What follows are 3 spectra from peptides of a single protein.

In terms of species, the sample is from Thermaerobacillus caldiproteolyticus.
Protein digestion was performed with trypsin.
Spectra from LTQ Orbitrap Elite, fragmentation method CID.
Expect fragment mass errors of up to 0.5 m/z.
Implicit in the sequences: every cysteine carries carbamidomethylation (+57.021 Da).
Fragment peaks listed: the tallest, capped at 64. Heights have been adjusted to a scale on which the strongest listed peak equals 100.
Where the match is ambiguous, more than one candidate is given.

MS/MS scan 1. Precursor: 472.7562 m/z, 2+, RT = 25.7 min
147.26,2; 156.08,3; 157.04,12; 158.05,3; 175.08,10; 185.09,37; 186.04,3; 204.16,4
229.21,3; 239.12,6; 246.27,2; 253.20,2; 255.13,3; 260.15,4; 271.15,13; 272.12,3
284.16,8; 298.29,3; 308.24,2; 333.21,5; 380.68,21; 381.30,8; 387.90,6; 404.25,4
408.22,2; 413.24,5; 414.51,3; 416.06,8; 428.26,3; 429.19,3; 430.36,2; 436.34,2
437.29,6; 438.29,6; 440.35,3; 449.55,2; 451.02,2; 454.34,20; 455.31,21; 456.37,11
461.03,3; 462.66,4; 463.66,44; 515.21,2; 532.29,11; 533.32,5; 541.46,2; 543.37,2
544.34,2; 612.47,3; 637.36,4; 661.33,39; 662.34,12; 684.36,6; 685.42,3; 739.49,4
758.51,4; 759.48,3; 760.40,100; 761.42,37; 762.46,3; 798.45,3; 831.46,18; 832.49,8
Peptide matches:
1. IAVEQAGEK [near certain, 99%]
Annotation: 147.26 is y1, 333.21 is y3, 404.25 is y4, 532.29 is y5, 661.33 is y6, 760.40 is y7, 380.68 is y7++, 831.46 is y8, 185.09 is b2, 284.16 is b3, 413.24 is b4, 541.46 is b5, 612.47 is b6, 798.45 is b8, 515.21 is y5-NH3, 157.04 is a2, 463.66 is prec-H2O++, 533.32 is y5 M+1, 662.34 is y6 M+1, 761.42 is y7 M+1, 832.49 is y8 M+1

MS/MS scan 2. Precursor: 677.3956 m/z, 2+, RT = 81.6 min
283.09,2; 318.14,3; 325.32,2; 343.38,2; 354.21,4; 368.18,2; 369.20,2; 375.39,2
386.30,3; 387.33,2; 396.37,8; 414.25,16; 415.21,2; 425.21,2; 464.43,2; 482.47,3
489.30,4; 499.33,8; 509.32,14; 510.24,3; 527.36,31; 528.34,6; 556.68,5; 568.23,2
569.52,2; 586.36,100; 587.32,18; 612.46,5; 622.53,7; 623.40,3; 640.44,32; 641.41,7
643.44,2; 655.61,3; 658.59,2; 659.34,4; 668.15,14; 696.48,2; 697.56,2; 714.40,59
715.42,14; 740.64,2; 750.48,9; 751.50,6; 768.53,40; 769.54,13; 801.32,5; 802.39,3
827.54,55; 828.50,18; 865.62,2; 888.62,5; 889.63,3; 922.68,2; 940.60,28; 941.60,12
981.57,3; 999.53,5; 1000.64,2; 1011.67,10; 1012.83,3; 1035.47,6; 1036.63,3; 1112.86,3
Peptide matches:
1. AGITAIIQPGGSIR [near certain, 99%]
Annotation: 375.39 is y3, 489.30 is y5, 586.36 is y6, 714.40 is y7, 827.54 is y8, 940.60 is y9, 1011.67 is y10, 343.38 is b4, 414.25 is b5, 527.36 is b6, 640.44 is b7, 768.53 is b8, 865.62 is b9, 696.48 is y7-H2O, 325.32 is b4-H2O, 396.37 is b5-H2O, 509.32 is b6-H2O, 750.48 is b8-H2O, 386.30 is a5, 499.33 is a6, 612.46 is a7, 668.15 is prec-H2O++, 510.24 is b6-H2O M+1, 528.34 is b6 M+1, 587.32 is y6 M+1, 641.41 is b7 M+1, 715.42 is y7 M+1, 769.54 is b8 M+1, 828.50 is y8 M+1, 941.60 is y9 M+1, 1012.83 is y10 M+1

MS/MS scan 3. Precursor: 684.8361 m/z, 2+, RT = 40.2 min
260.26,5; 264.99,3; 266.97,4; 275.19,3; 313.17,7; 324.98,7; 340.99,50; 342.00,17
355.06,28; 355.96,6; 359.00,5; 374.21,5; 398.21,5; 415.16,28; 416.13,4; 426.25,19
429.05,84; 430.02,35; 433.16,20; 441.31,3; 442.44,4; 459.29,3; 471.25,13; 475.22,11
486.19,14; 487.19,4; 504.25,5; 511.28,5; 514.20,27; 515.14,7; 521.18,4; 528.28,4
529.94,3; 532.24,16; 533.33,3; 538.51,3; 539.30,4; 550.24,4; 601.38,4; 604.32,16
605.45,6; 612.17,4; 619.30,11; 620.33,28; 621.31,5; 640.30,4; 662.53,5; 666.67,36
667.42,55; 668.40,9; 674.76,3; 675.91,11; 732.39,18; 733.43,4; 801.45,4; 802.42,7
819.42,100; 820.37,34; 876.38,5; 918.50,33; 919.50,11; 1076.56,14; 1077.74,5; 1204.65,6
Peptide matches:
1. EYGTVSQETNLK [near certain, 99%]
Annotation: 260.26 is y2, 374.21 is y3, 475.22 is y4, 604.32 is y5, 732.39 is y6, 819.42 is y7, 918.50 is y8, 1076.56 is y10, 620.33 is y11++, 550.24 is b5, 801.45 is y7-H2O, 802.42 is y7-NH3, 275.19 is b2-H2O, 433.16 is b4-H2O, 532.24 is b5-H2O, 619.30 is b6-H2O, 876.38 is b8-H2O, 1204.65 is b11-H2O, 675.91 is prec-H2O++, 533.33 is b5-H2O M+1, 605.45 is y5 M+1, 733.43 is y6 M+1, 820.37 is y7 M+1, 919.50 is y8 M+1, 1077.74 is y10 M+1

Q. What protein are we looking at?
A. Bifunctional purine biosynthesis protein PurH (purH, A0A7V9ZAF3).

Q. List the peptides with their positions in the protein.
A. EYGTVSQETNLK (160-171), IAVEQAGEK (442-450), AGITAIIQPGGSIR (474-487).

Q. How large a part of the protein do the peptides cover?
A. They cover 7% of the protein, 35 of its 512 residues.